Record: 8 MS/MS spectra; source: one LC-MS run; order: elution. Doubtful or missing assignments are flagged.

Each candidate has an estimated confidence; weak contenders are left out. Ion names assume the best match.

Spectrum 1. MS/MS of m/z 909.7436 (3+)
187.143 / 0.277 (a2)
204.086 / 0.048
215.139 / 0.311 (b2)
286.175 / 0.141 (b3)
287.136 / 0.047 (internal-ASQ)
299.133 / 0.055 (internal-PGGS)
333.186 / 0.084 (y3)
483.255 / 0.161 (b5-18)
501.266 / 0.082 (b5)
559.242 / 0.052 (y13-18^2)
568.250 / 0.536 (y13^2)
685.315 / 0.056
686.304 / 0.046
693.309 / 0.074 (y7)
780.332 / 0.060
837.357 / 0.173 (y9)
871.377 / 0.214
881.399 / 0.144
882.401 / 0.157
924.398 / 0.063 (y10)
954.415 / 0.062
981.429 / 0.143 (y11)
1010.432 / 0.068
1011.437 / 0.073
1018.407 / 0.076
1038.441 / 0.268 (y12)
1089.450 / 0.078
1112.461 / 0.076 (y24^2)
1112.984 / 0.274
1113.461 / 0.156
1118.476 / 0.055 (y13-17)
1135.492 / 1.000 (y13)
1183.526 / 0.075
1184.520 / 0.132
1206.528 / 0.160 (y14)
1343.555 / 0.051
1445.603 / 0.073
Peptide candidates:
1. TIASQPGSSLQDADM[Oxidation]APGGSGSGTSDASR at M+3 (low)
2. TIASQP[Oxidation]GSSLQDADMAPGGSGSGTSDASR at M+3 (very low)
Source protein: PCI domain-containing protein (100115735, A0A7M7LV30)

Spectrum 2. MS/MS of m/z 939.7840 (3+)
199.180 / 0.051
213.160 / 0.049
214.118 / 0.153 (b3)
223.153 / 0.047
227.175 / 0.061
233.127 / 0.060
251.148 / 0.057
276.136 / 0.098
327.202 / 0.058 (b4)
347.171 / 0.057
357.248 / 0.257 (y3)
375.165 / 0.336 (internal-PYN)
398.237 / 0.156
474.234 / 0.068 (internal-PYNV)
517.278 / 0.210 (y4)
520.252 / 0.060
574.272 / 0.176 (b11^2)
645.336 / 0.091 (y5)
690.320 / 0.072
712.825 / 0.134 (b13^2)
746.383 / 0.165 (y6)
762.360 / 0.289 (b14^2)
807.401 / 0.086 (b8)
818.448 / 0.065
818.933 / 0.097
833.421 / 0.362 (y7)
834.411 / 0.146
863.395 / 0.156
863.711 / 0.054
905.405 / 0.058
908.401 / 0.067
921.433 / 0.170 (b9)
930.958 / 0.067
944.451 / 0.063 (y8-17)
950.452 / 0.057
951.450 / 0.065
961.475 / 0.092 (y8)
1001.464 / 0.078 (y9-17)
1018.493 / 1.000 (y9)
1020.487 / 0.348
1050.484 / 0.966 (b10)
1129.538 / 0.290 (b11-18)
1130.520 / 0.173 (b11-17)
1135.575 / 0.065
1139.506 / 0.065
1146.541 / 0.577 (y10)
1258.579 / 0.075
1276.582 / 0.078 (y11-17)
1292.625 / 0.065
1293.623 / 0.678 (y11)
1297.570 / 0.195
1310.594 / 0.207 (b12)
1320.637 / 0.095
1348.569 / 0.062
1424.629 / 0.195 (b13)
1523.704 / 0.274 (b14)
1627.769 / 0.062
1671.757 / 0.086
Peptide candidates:
1. AAALDVHENEPYNVFQGQSTQC[Carbamidomethyl]PLK at M+1 (very high)
Order not shown by the fragments: D5-E8, P23-K25

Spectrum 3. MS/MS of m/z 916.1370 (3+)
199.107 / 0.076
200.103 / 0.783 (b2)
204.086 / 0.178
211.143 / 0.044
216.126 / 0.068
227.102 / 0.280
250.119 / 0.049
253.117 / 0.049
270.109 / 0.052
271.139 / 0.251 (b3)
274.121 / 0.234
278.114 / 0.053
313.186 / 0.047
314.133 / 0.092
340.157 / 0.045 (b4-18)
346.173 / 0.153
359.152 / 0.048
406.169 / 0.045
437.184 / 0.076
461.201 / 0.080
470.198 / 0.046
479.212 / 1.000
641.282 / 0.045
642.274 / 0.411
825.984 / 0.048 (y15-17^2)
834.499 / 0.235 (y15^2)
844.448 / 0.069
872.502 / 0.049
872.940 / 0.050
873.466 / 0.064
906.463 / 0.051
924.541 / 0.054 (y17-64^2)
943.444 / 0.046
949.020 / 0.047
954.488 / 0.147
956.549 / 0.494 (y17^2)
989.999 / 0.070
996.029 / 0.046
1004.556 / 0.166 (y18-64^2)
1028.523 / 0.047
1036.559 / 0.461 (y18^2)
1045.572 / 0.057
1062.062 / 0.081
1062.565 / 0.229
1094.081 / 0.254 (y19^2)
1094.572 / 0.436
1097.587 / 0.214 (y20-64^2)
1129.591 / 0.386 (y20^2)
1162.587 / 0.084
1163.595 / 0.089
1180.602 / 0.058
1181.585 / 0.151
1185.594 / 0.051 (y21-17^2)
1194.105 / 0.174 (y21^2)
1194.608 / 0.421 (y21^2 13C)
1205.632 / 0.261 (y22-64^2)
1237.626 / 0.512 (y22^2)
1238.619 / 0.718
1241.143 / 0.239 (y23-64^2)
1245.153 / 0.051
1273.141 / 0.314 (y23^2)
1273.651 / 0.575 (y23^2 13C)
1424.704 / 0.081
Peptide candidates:
1. AQASEADC[Carbamidomethyl]PM[Oxidation]PPIRPAAPLLLEQPR at M+2 (high)
Source protein: Uncharacterized protein (A0A7M7LJE6); Order not shown by the fragments: A1-Q2, P9-M10, P11-R25

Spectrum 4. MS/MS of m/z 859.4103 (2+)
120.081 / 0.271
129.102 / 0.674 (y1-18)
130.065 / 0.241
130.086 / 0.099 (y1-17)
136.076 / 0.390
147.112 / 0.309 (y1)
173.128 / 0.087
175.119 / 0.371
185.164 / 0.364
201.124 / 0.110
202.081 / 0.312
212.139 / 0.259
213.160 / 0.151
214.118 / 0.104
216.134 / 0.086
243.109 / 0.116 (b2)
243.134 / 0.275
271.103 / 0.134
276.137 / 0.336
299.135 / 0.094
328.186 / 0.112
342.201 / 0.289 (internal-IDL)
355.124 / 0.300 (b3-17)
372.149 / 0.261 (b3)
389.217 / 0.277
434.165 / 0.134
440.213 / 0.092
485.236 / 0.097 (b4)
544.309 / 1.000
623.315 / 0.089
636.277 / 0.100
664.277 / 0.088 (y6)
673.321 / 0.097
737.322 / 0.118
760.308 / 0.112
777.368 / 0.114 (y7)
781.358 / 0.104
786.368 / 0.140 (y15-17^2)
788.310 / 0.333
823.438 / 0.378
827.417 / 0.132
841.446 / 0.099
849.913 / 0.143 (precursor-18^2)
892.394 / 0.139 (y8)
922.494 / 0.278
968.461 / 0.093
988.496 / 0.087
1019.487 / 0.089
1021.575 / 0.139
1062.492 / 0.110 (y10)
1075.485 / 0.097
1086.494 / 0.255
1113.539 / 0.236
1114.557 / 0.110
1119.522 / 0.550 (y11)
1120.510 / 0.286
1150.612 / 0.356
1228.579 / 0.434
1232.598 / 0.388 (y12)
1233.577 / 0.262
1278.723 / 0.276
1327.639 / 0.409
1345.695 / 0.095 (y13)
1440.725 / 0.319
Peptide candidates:
1. QNEILGGIDLTDDEGK at M+1 (high)
Source protein: Sidoreflexin (100113883, A0A7M7HAM0); Order not shown by the fragments: Q1-N2, G7-I8, T11-G15

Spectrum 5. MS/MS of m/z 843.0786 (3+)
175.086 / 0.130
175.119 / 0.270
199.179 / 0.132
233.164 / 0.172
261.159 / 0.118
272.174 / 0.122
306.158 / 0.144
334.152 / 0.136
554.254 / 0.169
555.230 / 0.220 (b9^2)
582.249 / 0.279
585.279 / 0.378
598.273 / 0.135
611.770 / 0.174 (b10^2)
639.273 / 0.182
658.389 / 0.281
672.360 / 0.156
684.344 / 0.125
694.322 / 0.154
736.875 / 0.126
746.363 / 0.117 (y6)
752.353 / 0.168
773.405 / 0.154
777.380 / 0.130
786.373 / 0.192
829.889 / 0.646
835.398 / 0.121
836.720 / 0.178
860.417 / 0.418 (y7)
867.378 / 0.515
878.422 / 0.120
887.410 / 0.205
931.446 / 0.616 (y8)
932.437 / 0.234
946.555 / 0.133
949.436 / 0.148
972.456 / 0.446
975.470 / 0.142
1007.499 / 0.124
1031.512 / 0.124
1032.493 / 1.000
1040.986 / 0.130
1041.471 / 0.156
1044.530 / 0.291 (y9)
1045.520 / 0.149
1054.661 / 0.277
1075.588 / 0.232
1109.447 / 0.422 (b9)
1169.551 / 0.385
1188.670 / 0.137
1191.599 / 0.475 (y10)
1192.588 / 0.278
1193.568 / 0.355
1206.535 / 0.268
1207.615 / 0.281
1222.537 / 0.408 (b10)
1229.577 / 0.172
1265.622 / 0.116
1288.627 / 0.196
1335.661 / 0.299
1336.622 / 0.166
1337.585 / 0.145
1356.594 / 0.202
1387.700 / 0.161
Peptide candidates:
1. YGWKEESDNIIFIANQDENIK at M+1 (high)
Source protein: Eukaryotic translation initiation factor 3 subunit K (100117980, A0A7M7G7D7); Order not shown by the fragments: Y1-N9, Q16-K21

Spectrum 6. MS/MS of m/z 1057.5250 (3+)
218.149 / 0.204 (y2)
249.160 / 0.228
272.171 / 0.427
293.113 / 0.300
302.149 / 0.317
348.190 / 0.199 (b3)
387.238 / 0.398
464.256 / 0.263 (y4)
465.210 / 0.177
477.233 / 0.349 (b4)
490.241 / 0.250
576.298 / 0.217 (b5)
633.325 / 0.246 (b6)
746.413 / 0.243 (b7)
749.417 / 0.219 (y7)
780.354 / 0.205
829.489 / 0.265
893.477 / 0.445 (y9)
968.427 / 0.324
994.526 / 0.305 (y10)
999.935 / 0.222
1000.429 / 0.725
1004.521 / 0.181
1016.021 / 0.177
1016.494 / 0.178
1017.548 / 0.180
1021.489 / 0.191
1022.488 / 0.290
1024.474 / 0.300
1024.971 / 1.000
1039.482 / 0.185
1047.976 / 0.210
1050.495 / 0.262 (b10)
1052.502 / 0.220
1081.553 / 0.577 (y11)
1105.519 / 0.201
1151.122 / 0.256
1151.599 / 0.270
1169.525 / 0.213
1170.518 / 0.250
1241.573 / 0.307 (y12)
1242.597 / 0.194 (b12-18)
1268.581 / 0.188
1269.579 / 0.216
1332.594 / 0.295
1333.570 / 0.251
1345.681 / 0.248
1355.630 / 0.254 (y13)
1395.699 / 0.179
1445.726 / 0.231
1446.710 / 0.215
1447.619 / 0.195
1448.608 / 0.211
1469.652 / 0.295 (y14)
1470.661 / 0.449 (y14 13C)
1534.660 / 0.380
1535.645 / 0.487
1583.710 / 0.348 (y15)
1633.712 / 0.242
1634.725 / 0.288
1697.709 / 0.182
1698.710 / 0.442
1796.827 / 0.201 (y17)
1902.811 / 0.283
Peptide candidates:
1. ALYEVGLSGC[Carbamidomethyl]PIINVNNNC[Carbamidomethyl]STGSTALM[Oxidation]VAK at M+1 (high)
Source protein: Sterol carrier protein 2 (A0A7M7G887); Order not shown by the fragments: A1-Y3, S8-C10, P11-I13, N14-V15, G22-S23, T24-L26, M27-V28, A29-K30

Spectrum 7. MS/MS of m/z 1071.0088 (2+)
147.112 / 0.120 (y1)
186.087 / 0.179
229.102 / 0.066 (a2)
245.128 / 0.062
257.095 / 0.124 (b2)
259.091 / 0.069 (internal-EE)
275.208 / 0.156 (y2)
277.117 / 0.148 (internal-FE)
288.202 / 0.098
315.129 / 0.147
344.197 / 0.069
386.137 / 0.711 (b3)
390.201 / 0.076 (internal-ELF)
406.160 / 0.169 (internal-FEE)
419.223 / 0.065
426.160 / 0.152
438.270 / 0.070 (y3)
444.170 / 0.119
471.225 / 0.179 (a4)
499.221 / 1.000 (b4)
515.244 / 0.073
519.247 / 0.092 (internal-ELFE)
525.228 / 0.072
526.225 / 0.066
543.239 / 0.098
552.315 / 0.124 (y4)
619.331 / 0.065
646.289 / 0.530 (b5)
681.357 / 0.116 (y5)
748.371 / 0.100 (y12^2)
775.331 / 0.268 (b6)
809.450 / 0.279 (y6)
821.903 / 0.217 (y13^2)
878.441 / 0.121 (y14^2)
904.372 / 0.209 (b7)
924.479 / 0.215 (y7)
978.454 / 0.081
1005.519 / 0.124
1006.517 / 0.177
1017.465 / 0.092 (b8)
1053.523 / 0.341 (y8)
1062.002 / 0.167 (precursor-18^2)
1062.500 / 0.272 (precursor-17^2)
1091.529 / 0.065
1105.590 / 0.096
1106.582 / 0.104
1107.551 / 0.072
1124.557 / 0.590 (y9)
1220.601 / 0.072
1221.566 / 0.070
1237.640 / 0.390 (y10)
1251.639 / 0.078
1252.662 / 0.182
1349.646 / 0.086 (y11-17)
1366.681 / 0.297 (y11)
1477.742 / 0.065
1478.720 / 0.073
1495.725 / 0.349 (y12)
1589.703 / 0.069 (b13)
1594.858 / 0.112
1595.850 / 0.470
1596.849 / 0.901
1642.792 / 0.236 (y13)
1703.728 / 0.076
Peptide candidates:
1. C[Pyro-carbamidomethyl]LELFEELAEDKENYKK (moderate)

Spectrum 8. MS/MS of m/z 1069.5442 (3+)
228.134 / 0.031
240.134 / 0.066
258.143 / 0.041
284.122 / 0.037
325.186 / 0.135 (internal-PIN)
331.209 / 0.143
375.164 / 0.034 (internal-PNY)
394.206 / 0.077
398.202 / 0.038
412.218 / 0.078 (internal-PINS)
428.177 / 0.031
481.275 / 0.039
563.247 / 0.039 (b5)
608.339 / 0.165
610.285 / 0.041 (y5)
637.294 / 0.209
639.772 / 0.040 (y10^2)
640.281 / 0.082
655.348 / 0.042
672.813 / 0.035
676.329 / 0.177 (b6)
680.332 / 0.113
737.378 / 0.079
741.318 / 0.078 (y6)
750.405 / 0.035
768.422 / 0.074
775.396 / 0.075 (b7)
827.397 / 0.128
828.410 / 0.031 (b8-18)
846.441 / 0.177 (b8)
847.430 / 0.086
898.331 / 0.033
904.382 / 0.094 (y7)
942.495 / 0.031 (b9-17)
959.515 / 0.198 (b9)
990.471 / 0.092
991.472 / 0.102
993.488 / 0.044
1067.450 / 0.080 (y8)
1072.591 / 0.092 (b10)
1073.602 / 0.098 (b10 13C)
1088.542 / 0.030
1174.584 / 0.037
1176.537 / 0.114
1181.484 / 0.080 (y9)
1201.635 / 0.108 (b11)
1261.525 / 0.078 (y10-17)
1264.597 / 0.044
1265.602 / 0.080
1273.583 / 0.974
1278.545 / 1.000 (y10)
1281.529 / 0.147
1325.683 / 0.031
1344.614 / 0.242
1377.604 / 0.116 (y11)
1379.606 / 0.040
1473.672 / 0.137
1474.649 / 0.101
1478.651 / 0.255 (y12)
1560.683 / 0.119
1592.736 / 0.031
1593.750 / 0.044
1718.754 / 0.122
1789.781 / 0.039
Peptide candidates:
1. FASEQIVALIEPINSITVPNYYMNDFSK at M+3 (high)
Source protein: Putative hydroxypyruvate isomerase (100117959, A0A7M7G975); Order not shown by the fragments: F1-Q5, P12-I16, N24-K28

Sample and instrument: Organism of origin: Nasonia vitripennis. Proteolytic enzyme: trypsin. Data were collected on Q Exactive HF.